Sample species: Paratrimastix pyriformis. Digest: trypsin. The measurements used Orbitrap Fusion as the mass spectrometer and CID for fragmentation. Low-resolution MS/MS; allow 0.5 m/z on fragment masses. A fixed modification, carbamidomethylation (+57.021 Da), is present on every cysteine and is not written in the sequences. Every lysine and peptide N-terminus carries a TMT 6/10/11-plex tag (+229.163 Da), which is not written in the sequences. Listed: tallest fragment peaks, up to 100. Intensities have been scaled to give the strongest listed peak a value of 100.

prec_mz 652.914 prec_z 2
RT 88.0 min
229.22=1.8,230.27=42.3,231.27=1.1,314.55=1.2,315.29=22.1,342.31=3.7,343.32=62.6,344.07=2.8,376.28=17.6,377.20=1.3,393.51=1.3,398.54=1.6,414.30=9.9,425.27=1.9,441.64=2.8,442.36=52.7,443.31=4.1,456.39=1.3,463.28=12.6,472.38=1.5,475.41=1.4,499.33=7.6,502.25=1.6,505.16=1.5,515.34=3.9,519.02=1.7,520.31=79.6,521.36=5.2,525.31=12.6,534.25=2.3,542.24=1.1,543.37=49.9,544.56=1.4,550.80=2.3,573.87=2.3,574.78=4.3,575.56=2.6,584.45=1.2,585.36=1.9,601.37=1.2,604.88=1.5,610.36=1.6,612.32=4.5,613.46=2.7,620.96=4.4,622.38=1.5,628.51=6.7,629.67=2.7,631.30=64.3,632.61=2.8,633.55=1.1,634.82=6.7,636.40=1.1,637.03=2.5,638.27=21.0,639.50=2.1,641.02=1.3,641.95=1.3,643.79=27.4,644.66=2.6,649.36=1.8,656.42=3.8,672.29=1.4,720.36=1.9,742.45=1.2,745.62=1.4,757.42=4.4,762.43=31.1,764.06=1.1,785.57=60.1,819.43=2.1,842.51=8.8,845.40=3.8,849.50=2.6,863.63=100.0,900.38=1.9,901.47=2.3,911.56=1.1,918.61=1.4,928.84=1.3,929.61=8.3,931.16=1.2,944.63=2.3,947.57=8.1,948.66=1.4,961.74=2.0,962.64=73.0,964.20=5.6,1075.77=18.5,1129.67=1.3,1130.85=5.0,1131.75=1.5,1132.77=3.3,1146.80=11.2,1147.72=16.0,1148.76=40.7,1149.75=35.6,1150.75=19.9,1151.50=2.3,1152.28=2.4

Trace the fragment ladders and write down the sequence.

The precursor at m/z 652.914, charge 2+, has a neutral mass of 1303.813 Da.

In the y series, reading runs from the C-terminus and begins at water plus a proton (19.018):
y1 376.28: +357.26 = K(+229.16)
y2 463.28: +87.00 = S
y3 520.31: +57.03 = G
y5 762.43: +242.12 = tentatively E + L/I, or N + Q, order unknown
y6 863.63: +101.20 = T
y7 962.64: +99.01 = V
How far from the last y ion to MH+? 342.18 = L/I with the terminal +229.16

With a proton (1.007) as the starting point, the b ladder from the N-terminus reads:
b1 343.32: +342.31 = L/I with the terminal +229.16
b2 442.36: +99.04 = V
b3 543.37: +101.01 = T
b4 656.42: +113.05 = L/I
b5 785.57: +129.15 = E
b6 842.51: +56.94 = G
b7 929.61: +87.10 = S
From the end of the b ladder to the whole peptide (MH+, less water): 357.20 = K(+229.16)

For the matched peptide, LVTIEGSK, the calculated mass is 1303.812 Da. Note that the steps do not separate L from I.

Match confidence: 99%
Ion assignments: {"315.29": "a1", "343.32": "b1", "376.28": "y1", "377.20": "y1 13C", "414.30": "a2", "442.36": "b2", "443.31": "b2 13C", "463.28": "y2", "515.34": "a3", "520.31": "y3", "521.36": "y3 13C", "525.31": "b3-H2O", "543.37": "b3", "544.56": "b3 13C", "628.51": "a4", "643.79": "precursor-H2O++", "656.42": "b4", "762.43": "y5", "785.57": "b5", "842.51": "b6", "863.63": "y6", "929.61": "b7", "944.63": "y7-H2O", "962.64": "y7"}